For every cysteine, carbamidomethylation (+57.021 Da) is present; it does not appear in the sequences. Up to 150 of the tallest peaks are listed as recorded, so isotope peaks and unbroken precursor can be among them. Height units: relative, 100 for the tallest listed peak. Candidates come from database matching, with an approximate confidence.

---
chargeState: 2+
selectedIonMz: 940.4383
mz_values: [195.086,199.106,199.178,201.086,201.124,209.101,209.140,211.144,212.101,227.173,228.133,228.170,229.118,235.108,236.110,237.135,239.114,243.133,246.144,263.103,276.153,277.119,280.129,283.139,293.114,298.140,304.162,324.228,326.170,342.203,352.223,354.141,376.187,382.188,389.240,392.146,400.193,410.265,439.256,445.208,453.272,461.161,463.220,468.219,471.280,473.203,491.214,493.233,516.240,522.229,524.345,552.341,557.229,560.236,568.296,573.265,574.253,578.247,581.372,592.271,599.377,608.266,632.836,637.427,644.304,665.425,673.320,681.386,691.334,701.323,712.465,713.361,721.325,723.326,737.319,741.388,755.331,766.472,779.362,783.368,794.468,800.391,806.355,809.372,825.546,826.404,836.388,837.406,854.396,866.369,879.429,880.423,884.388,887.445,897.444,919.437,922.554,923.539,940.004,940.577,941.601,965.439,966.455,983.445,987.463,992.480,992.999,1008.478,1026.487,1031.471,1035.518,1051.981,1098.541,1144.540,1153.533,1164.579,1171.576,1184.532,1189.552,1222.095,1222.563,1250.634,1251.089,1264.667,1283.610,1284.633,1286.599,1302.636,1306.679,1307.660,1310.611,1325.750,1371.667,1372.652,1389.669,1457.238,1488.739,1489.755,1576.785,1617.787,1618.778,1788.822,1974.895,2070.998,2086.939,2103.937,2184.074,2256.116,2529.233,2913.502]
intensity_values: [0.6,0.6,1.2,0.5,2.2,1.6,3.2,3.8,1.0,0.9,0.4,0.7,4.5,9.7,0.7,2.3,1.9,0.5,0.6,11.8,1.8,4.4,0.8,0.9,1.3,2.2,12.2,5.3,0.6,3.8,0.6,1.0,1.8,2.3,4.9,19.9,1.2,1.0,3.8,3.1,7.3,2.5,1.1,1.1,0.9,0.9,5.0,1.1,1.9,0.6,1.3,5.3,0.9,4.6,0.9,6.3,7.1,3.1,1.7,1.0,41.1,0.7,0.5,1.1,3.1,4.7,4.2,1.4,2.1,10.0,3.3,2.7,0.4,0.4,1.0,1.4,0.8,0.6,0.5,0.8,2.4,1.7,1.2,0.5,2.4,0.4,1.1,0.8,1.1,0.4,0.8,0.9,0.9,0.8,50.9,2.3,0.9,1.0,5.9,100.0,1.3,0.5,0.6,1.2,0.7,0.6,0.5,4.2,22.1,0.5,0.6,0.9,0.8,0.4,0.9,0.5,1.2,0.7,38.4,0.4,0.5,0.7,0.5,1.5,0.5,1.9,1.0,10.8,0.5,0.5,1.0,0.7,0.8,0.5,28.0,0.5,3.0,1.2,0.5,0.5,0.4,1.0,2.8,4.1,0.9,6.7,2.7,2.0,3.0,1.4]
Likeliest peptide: DFEVSLYEPVGAGPDER (0.99)
Matched intensity: 48% | Bond coverage: 13 of 16 | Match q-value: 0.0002 | Protein's organism: Streptomyces rimosus | Order not fixed by the main ion series: D1-F2, P14-D15, E16-R17
What each peak is: 304.162 [y2+] | 516.240 [y4+] | 573.265 [y5+] | 644.304 [y6+] | 701.323 [y7+] | 800.391 [y8+] | 897.444 [y9+] | 1026.487 [y10+] | 1189.552 [y11+] | 1302.636 [y12+] | 1389.669 [y13+] | 1488.739 [y14+] | 1617.787 [y15+] | 263.103 [b2+] | 392.146 [b3+] | 491.214 [b4+] | 578.247 [b5+] | 691.334 [b6+] | 854.396 [b7+] | 983.445 [b8+] | 783.368 [y8-NH3+] | 879.429 [y9-H2O+] | 880.423 [y9-NH3+] | 1008.478 [y10-H2O+] | 1284.633 [y12-H2O+] | 1371.667 [y13-H2O+] | 1372.652 [y13-NH3+] | 473.203 [b4-H2O+] | 560.236 [b5-H2O+] | 673.320 [b6-H2O+] | 836.388 [b7-H2O+] | 235.108 [a2+] | 463.220 [a4+] | 826.404 [a7+] | 201.124 [int. SL] | 228.133 [int. VGA] | 229.118 [int. EV] | 277.119 [int. FE] | 283.139 [int. GAGP] | 293.114 [int. YE] | 326.170 [int. EPV] | 376.187 [int. FEV] | 493.233 [int. SLYE] | 236.110 [a2+ iso1] | 1489.755 [y14+ iso1] | 1618.778 [y15+ iso1]

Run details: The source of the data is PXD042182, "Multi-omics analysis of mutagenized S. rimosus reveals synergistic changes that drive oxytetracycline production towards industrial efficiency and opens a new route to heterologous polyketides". The analysed material came from Streptomyces rimosus subsp. rimosus. The sample: material: cells. Digestion of the proteins employed trypsin. For these measurements the instrument was Q Exactive HF. Where isotope peaks gave a fragment's charge, it was converted to its singly charged m/z.